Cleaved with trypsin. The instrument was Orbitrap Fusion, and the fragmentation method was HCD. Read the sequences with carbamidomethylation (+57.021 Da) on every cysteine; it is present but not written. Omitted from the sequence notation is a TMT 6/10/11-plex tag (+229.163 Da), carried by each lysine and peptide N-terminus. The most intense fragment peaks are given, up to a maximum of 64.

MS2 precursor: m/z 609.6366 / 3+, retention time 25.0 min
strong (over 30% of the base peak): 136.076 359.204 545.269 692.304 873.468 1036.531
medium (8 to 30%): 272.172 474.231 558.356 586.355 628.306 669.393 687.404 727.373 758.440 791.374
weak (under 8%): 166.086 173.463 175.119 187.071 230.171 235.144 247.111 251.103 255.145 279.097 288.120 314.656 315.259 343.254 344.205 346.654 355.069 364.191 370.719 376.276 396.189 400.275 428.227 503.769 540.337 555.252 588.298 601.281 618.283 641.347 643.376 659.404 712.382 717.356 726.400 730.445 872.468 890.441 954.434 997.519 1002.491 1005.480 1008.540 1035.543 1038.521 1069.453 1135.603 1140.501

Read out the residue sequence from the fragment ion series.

From precursor m/z 609.6366 and charge 3+, the neutral mass comes to 1825.888 Da.

With water plus a proton (19.018) as the starting point, the y ladder from the C-terminus reads:
y1 175.119: +156.101 = R
y2 272.172: +97.053 = P
y3 359.204: +87.032 = S
y4 474.231: +115.027 = perhaps D
y5 545.269: +71.038 = A
y6 692.304: +147.035 = M(+15.99)
y7 791.374: +99.070 = V
y8 954.434: +163.060 = Y
y9 1069.453: +115.019 = D
y10 1140.501: +71.048 = A
From the last y ion to the intact peptide (MH+): 686.39 = an unresolved gap

Reading the b ions from the N-terminus, with a proton (1.007) as the start:
b1 343.254: +342.247 = L/I with the terminal +229.16
b2 400.275: +57.021 = G
b3 586.355: +186.080 = W
b4 687.404: +101.049 = T
b5 758.440: +71.036 = A
b6 873.468: +115.028 = D
b7 1036.531: +163.063 = Y
b8 1135.603: +99.072 = V

The steps fix LGWTADYVM(+15.99)A<115.027>SPR, where a mass stands for residues that they leave open. L = Leu or Ile.

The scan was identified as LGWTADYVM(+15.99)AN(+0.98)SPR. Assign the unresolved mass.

Gap 115.027 -> N(+0.98) (115.027)
Total: 1825.887 Da calculated, 1825.888 Da from the precursor.

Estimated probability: 99%
Identified fragments: Y immonium 136.076, y1 175.119, int. AD 187.071, tag ion 230.171, int. VM(+15.99) 247.111, int. DY-CO 251.103, y2-NH3 255.145, y2 272.172, int. DY 279.097, int. TAD 288.120, y6-CH4SO 2+ 314.656, a1 315.259, b1 343.254, y6 2+ 346.654, y3 359.204, y7-CH4SO 2+ 364.191, y7 2+ 396.189, b2 400.275, y4 474.231, y5 545.269, a3 558.356, b3 586.355, y6-CH4SO 628.306, a4 659.404, b4-H2O 669.393, b4 687.404, y6 692.304, y7-CH4SO 727.373, a5 730.445, b5 758.440, y7 791.374, b6 873.468, y8-CH4SO 890.441, y8 954.434, a7 1008.540, b7 1036.531, y9 1069.453, b8 1135.603, y10 1140.501